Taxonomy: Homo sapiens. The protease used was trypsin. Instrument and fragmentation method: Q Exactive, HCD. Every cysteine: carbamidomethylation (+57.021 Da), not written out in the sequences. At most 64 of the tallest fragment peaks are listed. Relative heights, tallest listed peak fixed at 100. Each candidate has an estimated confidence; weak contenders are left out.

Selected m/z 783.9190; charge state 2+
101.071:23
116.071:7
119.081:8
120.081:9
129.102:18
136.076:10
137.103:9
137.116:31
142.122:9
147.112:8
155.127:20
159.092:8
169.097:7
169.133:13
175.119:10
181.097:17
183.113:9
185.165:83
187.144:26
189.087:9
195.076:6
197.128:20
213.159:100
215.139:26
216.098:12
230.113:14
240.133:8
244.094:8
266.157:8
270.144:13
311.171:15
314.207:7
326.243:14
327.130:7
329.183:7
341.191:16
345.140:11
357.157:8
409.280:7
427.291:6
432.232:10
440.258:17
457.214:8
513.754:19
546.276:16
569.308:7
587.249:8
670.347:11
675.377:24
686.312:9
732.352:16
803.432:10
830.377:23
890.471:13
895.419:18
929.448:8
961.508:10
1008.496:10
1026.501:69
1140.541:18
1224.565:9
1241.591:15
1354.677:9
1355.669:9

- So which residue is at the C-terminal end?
  K = lysine.

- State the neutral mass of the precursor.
  A neutral mass of 1565.823 Da follows from (m/z − 1.00728) × 2.

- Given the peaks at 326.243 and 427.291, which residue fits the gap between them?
  A residue mass of 101.048, that of threonine (T), matches the observed gap of 101.048.

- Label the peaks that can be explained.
  y1: 155.127
y3: 341.191
y4: 440.258
y6: 670.347
y7: 830.377
y8: 929.448
y9: 1026.501
y9 2+: 513.754
y10: 1140.541
y11: 1241.591
y12: 1354.677
b2: 213.159
b3: 326.243
b4: 427.291
y1-H2O: 137.116
y2-H2O: 266.157
y9-H2O: 1008.496
y11-NH3: 1224.565
b4-H2O: 409.280
a2: 185.165
internal-PV-CO: 169.133
internal-LT-CO: 187.144
internal-PV: 197.128
internal-LT: 215.139
internal-TN: 216.098
internal-NPV: 311.171
internal-VLT: 314.207
internal-LTN: 329.183
internal-PVC: 357.157
internal-PVCTE: 587.249
internal-PVCTEV: 686.312
y12 isotope: 1355.669

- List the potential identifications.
  IVLTNPVCTEVGEK[+8.0142] (prob. 0.99)